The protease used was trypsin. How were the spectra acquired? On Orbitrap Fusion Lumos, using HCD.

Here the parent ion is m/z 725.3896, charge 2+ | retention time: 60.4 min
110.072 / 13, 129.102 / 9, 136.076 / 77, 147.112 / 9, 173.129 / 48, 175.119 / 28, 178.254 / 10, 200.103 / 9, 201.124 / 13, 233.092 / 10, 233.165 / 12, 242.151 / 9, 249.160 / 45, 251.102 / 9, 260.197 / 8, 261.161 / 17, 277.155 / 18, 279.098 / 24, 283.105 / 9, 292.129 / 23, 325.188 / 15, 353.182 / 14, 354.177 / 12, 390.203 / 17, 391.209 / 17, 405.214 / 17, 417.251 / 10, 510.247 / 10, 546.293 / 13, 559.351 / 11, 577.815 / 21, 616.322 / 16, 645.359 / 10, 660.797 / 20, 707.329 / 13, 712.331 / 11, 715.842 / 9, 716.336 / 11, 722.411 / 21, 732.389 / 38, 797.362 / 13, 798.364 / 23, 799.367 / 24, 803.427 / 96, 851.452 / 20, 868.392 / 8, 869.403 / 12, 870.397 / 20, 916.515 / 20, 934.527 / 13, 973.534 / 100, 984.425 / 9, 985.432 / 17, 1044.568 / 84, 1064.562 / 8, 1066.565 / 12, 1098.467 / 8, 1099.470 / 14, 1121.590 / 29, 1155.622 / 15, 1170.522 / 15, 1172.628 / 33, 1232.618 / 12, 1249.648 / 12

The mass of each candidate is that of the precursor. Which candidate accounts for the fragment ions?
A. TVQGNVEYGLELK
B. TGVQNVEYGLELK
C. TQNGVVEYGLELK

TVQGNVEYGLELK (A). In terms of matched b and y ions, the counts are 9 for A, 6 for B and 5 for C.

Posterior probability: 0.90
Annotation: y1-H2O 129.102; imm(Y) 136.076; y1 147.112; a2 173.129; b2 201.124; y2 260.197; y5 559.351; y11-H2O++ 616.322; y6 722.411; y7 851.452; y9 1064.562; y10 1121.590; y11-NH3 1232.618; y11 1249.648
Likely also present: LYQAGIASVEIER (2+), giving y1 175.119; b2 277.155; b3 405.214; y5 645.359; y6 732.389; y7 803.427; y8 916.515; y9 973.534; y10 1044.568; y11 1172.628